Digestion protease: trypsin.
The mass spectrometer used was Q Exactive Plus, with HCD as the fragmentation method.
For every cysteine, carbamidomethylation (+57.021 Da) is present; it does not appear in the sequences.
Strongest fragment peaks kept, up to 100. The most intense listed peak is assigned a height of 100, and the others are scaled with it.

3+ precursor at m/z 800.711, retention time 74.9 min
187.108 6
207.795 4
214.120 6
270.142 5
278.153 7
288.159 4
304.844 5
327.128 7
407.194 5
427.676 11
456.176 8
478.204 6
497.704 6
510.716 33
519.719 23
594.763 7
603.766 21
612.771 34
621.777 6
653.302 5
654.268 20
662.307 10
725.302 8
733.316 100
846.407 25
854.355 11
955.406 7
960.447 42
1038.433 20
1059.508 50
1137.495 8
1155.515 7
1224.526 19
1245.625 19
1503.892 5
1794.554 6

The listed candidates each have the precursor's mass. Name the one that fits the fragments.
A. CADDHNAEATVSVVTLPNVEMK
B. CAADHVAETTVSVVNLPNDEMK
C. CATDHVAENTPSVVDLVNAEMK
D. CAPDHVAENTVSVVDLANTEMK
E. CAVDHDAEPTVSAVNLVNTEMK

The answer is B. Matched ions (b and y): 2 for A, 15 for B, 2 for C, 3 for D and 2 for E.

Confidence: confident, 99%
Peaks accounted for: 278.153 -> y2, 407.194 -> y3, 733.316 -> y6, 846.407 -> y7, 960.447 -> y8, 1059.508 -> y9, 1245.625 -> y11, 654.268 -> b6, 725.302 -> b7, 854.355 -> b8, 427.676 -> b8^2, 955.406 -> b9, 478.204 -> b9^2, 1155.515 -> b11, 621.777 -> b12^2, 1038.433 -> b10-H2O, 519.719 -> b10-H2O^2, 1137.495 -> b11-H2O, 1224.526 -> b12-H2O, 612.771 -> b12-H2O^2, 662.307 -> b13-H2O^2, 187.108 -> internal VS, 214.120 -> internal VN, 288.159 -> internal TVS, 327.128 -> internal PND, 456.176 -> internal PNDE